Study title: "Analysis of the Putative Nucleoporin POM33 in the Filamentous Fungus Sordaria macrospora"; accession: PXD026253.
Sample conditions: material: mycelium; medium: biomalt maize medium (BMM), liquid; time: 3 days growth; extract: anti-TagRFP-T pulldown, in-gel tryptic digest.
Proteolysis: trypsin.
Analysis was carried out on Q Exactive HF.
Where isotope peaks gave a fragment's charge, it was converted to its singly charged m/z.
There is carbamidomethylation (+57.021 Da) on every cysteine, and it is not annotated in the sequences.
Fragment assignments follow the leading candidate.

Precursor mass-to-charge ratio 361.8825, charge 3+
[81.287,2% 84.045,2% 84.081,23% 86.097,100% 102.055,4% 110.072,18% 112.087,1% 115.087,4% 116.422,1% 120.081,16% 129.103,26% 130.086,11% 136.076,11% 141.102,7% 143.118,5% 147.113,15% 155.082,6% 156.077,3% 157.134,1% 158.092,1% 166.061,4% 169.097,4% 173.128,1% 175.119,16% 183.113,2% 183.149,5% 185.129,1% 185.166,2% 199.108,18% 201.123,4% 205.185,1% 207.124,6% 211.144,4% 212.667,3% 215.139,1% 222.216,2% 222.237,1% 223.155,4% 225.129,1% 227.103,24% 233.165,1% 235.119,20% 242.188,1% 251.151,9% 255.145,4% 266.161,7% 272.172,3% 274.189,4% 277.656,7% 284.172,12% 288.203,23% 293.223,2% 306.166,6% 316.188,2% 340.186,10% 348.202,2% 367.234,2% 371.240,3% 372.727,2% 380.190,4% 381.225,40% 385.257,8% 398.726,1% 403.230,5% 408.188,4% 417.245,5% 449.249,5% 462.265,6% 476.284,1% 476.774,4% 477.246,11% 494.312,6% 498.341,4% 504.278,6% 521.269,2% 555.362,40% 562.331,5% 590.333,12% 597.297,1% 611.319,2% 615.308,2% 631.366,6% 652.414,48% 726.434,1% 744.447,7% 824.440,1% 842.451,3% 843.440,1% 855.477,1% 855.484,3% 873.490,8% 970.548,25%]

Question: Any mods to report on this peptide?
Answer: No reportable modification.

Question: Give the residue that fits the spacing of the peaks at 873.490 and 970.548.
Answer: Gap 97.058: proline (P), residue mass 97.053.

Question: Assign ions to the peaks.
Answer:
84.045: Imm-E-18
84.081: Imm-K-17
86.097: Imm-L/I
102.055: Imm-E
110.072: Imm-H
129.103: y1-18
130.086: y1-17
147.113: y1
183.149: a2
211.144: b2
266.161: y2-18
284.172: y2
316.188: y5^2+
340.186: b3
348.202: internal HLP
372.727: y6^2+
380.190: internal ELH
381.225: y3
476.774: y8-18^2+
477.246: internal PELH
494.312: y4
562.331: a5
590.333: b5
631.366: y5
744.447: y6
855.484: y7-18
873.490: y7
970.548: y8

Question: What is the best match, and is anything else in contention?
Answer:
  IPELHLPHK (firm, 99%)

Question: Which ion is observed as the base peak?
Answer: Peak m/z 86.097 -> Imm-L/I: the immonium ion of leucine or isoleucine.

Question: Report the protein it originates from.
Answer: Uncharacterized protein (SMACR_12071, A0A8S8ZY69), residues 706 to 714.

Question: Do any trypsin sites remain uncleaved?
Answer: It has none.